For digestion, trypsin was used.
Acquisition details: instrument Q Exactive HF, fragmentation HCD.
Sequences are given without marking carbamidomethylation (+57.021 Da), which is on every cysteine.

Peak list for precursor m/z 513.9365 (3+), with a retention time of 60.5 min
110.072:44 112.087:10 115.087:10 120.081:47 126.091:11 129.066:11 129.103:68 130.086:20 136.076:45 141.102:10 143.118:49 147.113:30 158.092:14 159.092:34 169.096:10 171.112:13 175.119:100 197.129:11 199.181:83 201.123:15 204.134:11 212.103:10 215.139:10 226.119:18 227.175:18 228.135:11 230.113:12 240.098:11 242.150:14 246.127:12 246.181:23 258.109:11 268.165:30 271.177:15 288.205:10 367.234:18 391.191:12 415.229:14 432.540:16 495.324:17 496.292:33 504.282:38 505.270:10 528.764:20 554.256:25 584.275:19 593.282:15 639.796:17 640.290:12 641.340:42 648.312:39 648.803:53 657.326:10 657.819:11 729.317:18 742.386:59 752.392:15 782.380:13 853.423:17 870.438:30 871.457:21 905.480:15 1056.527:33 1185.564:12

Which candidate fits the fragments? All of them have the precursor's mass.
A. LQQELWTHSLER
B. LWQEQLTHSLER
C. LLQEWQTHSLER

Choice C, LLQEWQTHSLER. Series b and y, matched ions: 5 for A, 4 for B and 11 for C.

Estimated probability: 98%
Peaks accounted for: {"175.12": "y1", "199.18": "a2", "742.39": "y6", "648.80": "y10-NH3^2", "110.07": "imm(H)", "641.34": "y5", "648.31": "y10-H2O^2", "504.28": "y4", "159.09": "imm(W)", "1056.53": "y8", "870.44": "y7", "528.76": "y8^2", "584.28": "y9-H2O^2", "227.18": "b2", "853.42": "y7-NH3", "201.12": "SL internal", "593.28": "y9^2", "242.15": "LQ internal", "158.09": "y1-NH3", "230.11": "QT internal", "1185.56": "y9", "240.10": "QE-H2O internal", "258.11": "QE internal", "657.33": "y10^2", "112.09": "imm(R-NH3)", "212.10": "QT-H2O internal"}